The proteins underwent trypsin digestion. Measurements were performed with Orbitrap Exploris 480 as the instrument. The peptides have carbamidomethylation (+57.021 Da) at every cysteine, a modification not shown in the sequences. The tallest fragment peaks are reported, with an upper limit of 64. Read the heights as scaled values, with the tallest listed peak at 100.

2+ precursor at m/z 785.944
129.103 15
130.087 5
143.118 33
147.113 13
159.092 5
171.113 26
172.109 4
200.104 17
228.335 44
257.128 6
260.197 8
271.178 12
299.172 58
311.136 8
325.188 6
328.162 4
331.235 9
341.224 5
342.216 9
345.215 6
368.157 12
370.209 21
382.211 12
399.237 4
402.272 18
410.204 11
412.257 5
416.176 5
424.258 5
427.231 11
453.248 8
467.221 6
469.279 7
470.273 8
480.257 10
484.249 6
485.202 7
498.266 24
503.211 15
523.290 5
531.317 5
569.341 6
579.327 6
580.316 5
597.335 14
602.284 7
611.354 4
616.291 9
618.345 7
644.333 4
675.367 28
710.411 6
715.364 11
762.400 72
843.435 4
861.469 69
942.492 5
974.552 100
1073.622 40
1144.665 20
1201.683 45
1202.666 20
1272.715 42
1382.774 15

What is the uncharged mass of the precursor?
Computed: 1569.873 Da. Method: (m/z − 1.00728) × 2.

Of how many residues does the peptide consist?
Length: 17 residues.

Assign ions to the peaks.
y1-18	129.103
y1-17	130.087
a2	143.118
y1	147.113
b2	171.113
int QA-28	172.109
int QA	200.104
y2	260.197
a3	271.178
b3	299.172
int QAGA	328.162
y3	331.235
a4	342.216
b4	370.209
a5	399.237
y4	402.272
b5-17	410.204
b5	427.231
a6	470.273
b6-18	480.257
b6	498.266
y5	531.317
a7	569.341
b7-18	579.327
b7	597.335
y6	618.345
y7	675.367
y8	762.400
y9	861.469
y10	974.552
y11	1073.622
y12	1144.665
y13	1201.683
y14	1272.715
y15-18	1382.774

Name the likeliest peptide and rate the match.
GIQAGAVLVSGSEAAIK (99%)

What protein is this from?
Large ribosomal subunit protein uL2 (rplB, A0AAX2J225), residues 109 to 125.

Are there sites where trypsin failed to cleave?
None.